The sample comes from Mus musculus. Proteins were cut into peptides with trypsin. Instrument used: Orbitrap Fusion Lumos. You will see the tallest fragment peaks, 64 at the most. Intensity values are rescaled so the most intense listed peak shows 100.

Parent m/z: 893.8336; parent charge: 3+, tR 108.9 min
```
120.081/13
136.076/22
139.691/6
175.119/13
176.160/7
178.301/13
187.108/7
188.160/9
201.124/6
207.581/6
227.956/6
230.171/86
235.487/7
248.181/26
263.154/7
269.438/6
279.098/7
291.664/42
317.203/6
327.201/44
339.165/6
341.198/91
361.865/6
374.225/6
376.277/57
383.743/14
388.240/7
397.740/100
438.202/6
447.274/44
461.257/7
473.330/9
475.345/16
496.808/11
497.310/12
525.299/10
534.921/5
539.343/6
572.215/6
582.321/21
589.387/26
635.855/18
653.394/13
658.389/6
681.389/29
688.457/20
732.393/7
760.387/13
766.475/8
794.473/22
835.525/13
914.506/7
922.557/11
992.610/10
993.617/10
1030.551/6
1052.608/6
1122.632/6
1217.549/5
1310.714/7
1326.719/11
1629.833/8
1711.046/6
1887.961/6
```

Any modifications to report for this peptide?
Yes, list a TMT 6/10/11-plex tag on the N-terminus and a TMT 6/10/11-plex tag on K21.

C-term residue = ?
It is lysine (K).

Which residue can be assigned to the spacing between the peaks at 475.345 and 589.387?
The gap is 114.042, which matches asparagine (N), residue mass 114.043.

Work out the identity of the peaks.
376.277 = y_1+ +K(+229.16), 475.345 = y_2+ +V, 589.387 = y_3+ +N, 688.457 = y_4+ +V, 835.525 = y_5+ +F, 922.557 = y_6+ +S, 1122.632 = y_8+ +AE, 1310.714 = y_10+ +TS, 388.240 = b_2+ +(+229.16)-GT, 525.299 = b_3+ +H, 263.154 = b_3++, 582.321 = b_4+ +G, 291.664 = b_4++, 681.389 = b_5+ +V, 341.198 = b_5++, 794.473 = b_6+ +I, 397.740 = b_6++, 447.274 = b_7++ +V, 992.610 = b_8+ +V, 496.808 = b_8++, 635.855 = b_10++ +YD, 653.394 = a_5+, 766.475 = a_6+, 201.124 = VT internal, 279.098 = YD internal, 120.081 = immonium F, 136.076 = immonium Y, 230.171 = cleaved tag, 497.310 = b_8++ isotope, 993.617 = b_8+ isotope

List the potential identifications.
(+229.16)-GTHGVIVVYDVTSAESFVNVK(+229.16)
Reliability: 99%

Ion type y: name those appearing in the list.
y1, y2, y3, y4, y5, y6, y8 and y10.

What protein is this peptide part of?
Ras-related protein Rab-35 (Rab35, Q6PHN9), residues 80 to 100.